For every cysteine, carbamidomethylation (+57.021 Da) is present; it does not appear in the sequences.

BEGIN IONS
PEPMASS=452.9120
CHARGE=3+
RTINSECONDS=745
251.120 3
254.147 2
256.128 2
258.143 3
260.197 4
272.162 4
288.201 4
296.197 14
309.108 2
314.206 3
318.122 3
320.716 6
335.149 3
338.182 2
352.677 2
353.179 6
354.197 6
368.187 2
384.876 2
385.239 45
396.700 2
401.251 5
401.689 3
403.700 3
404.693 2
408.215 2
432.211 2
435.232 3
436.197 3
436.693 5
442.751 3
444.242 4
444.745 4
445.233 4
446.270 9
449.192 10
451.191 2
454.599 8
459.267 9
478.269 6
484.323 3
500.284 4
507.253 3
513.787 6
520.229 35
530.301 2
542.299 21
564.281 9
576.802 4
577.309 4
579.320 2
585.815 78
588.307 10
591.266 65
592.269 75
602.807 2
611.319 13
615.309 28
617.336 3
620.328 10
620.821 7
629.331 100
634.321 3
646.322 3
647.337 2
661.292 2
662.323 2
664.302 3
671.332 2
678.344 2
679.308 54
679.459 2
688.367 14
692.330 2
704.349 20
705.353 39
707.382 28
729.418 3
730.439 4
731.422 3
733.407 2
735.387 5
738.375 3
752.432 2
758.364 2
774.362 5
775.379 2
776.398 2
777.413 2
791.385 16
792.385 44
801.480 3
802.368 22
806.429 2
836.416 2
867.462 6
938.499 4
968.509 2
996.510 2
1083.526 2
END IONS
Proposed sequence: VSSGAADERVPLR, probability 99%
Formula: C56H97N19O20
Monoisotopic mass: 1355.7157 Da
Precursor error: -1.1 ppm
Share of listed intensity explained: 30%
Bonds covered: 10 of 12
Neutral mass: 1355.714 Da
Peptide ends: one end was not made by the enzyme
Assignments: 288.201 (y2+); 484.323 (y4+); 320.716 (y5++); 385.239 (y6++); 442.751 (y7++); 478.269 (y8++); 513.787 (y9++); 542.299 (y10++); 585.815 (y11++); 629.331 (y12++); 867.462 (y7-NH3+); 938.499 (y8-NH3+); 620.328 (y12-H2O++); 620.821 (y12-NH3++); 256.128 (b3-H2O+)

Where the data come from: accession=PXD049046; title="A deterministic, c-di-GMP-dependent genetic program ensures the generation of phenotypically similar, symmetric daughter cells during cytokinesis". This one is from Myxococcus xanthus. Sample details: material: cells; treatment: biotin 100 µM and cephalexin 35 µg/ml; time: 4 h; medium: 1% CTT liquid medium; extract: streptavidin enrichment of biotinylated proteins, on-bead tryptic digest. The digestion used trypsin. Recorded with HCD fragmentation (instrument: Orbitrap Exploris 480).